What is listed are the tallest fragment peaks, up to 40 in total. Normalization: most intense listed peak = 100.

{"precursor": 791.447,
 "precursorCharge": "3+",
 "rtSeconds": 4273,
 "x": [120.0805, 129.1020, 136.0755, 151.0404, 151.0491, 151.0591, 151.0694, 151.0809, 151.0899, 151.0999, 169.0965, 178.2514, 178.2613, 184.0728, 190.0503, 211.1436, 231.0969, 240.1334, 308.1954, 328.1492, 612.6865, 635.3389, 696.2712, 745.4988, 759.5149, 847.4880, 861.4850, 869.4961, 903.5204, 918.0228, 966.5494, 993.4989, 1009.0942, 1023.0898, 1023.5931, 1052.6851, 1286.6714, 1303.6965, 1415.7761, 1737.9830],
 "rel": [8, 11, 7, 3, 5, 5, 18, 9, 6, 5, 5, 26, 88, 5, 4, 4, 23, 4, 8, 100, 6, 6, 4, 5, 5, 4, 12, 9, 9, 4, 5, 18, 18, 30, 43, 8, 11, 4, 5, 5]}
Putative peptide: APAPEERIEPPVKPLLPPLPPD
Confidence in the match: high
Modifications: none; Formula: C111H178N26O31; Monoisotopic mass: 2371.3151 Da; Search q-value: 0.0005; Source protein: Adipocyte enhancer-binding protein 1 (AEBP1, Q8IUX7); Observed mass: 2371.319 Da
What each peak is: b2 at 169.10, y2 at 231.10, b3 at 240.13, internal LPP at 308.20, y3 at 328.15, y6 at 635.34, b16²⁺ at 869.50, b17²⁺ at 918.02, b18²⁺ at 966.55, b9 at 993.50, b19²⁺ at 1023.09, b19²⁺+i at 1023.59, b12 at 1286.67, b16 at 1737.98

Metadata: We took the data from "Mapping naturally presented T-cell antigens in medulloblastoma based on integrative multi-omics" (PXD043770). The sample under study is from Homo sapiens. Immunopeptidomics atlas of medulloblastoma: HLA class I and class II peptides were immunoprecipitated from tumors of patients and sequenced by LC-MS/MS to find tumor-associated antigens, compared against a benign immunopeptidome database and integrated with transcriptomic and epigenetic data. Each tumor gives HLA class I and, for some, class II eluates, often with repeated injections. Sample conditions: material: brain tumor tissue; clinical group: medulloblastoma; extract: HLA class II immunoprecipitation (Tü39 and L243). These are peptides measured without any protease digest. Acquisition: HCD on Orbitrap Fusion Lumos.